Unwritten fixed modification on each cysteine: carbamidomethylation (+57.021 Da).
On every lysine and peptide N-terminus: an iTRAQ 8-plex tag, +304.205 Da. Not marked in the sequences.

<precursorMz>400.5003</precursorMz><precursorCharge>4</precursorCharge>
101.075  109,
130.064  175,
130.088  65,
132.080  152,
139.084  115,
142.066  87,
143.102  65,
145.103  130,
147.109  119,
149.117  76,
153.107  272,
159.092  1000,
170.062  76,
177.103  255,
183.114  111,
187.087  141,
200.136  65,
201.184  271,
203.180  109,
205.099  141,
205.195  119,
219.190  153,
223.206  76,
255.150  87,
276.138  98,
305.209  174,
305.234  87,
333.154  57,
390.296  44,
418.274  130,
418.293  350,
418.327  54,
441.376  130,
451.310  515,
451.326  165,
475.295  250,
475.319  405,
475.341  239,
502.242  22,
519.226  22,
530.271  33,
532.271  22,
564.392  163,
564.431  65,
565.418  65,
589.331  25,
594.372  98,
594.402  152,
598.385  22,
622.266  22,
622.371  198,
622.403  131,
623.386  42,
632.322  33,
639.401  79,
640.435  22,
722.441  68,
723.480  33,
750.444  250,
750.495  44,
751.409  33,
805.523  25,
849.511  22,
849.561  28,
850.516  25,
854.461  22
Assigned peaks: 451.33 is y1+; 564.39 is y2+; 750.50 is y3+; 849.56 is y4+; 418.29 is b1+; 475.32 is b2+; 750.44 is b4+; 849.51 is b5+; 390.30 is a1+; 594.40 is a3+; 333.15 is int(GFQ); 159.09 is Imm-W
Interpretation: LGFQVWLK
Conf.: 99%
Other candidates: nothing close
Mods: only the fixed ones | Elemental formula: C64[13C]14H123N17[15N]2O16 | Error: -5.3 ppm | Bond coverage: 6 of 7 | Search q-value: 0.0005 | Protein's organism: Felis catus | Measured neutral mass: 1597.972 Da | Order not shown by the fragments: F3-Q4

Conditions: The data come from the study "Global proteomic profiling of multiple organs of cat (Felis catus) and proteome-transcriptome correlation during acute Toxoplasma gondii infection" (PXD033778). Sample origin: Felis catus. Sample conditions: time: 7 days post-infection. The proteins underwent trypsin digestion. Mass spectrometer used: TripleTOF 5600.